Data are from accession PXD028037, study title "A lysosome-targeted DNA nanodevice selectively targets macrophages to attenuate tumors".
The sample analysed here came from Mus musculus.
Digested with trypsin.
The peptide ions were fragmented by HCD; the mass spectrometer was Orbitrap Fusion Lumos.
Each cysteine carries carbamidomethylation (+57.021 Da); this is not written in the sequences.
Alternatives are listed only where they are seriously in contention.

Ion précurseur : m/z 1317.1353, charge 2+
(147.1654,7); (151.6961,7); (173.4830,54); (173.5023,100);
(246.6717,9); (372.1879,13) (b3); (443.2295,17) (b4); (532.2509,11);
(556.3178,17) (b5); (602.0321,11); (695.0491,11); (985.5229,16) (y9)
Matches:
1. (-17.03)-QLFALSCAAEEQGM(+15.99)LPEDLSGVIR (confidence 60%)
2. another sequence or form (confidence 40%)
Precursor neutral mass: 2632.256 Da